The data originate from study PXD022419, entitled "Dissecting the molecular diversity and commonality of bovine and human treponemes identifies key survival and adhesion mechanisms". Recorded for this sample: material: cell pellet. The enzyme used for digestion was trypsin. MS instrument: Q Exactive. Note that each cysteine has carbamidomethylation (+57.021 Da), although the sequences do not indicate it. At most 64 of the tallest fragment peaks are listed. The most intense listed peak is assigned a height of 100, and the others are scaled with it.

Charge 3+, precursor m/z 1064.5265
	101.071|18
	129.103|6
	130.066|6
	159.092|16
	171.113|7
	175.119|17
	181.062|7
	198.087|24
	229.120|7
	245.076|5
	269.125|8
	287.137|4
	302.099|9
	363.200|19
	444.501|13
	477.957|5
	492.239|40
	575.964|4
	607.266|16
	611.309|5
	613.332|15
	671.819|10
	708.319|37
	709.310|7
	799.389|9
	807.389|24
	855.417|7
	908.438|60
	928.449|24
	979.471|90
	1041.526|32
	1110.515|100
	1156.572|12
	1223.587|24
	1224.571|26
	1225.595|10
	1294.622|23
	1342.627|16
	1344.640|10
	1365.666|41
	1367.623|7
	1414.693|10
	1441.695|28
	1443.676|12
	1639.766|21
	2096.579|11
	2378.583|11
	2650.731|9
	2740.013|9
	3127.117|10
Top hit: IRIDDWELDEGVQSAVAAIMATVTDETSR
ID confidence: near certain
Other candidates: nothing close
Error: +3.9 ppm
Explained intensity: 78%
Backbone bonds with an ion: 18 of 28
Protein: Trans-2-enoyl-CoA reductase [NADH] (fabV, A0AA87NUI4)
Precursor neutral mass: 3190.558 Da
Fragment matches: y10 at 1110.515, y9 at 979.471, y8 at 908.438, y13 at 1365.666, y4 at 492.239, y6 at 708.319, b8 at 1041.526, b12 at 1441.695, y11 at 1223.587, b7 at 928.449, y7 at 807.389, y12 at 1294.622, b14-NH3 at 1639.766, y3 at 363.200, immonium Q at 101.071, y1 at 175.119, immonium W at 159.092, y5 at 607.266, b11 at 1342.627, b5 at 613.332, b9 at 1156.572, b11++ at 671.819, internal-DEG at 302.099, internal-QSA-H2O at 269.125, internal-ID at 229.120, internal-AV at 171.113, b15-H2O++ at 855.417, internal-DE at 245.076, internal-QSA at 287.137